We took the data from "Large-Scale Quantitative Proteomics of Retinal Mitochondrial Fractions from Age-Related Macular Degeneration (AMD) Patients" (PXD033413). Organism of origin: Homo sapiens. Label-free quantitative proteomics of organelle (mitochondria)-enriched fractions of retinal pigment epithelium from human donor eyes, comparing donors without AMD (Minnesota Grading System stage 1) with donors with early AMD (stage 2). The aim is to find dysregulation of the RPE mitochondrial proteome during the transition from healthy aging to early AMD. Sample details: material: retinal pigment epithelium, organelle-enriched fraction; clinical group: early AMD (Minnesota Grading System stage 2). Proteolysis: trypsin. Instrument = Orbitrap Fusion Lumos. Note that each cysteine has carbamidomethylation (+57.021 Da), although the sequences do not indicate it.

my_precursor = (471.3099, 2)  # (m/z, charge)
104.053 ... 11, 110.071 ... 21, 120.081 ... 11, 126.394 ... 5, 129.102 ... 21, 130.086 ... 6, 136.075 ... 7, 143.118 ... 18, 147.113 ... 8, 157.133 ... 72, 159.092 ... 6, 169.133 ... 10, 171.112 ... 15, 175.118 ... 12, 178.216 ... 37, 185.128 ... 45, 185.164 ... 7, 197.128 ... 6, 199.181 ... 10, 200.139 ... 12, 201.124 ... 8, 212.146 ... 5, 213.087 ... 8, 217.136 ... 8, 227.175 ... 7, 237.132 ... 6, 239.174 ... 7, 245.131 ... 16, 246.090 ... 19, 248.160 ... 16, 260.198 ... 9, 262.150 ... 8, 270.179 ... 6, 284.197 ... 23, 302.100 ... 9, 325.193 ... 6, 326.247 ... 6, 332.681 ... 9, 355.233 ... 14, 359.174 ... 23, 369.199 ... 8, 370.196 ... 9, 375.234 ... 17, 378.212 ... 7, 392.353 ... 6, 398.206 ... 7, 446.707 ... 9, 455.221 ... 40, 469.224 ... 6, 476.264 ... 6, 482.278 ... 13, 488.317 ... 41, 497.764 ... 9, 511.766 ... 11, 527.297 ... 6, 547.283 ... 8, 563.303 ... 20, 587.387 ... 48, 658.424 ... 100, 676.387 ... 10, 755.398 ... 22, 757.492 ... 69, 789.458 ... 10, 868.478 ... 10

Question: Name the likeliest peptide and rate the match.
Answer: ALVAVLLSR, 99%

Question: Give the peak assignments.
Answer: internal VA-CO 143.118, a(2) 157.133, internal VA 171.112, y(1) 175.118, b(2) 185.128, internal LL-CO 199.181, internal LS 201.124, internal LL 227.175, y(2) 262.150, internal VAV 270.179, b(3) 284.197, b(4) 355.233, y(3) 375.234, y(4) 488.317, y(5) 587.387, y(6) 658.424, y(7) 757.492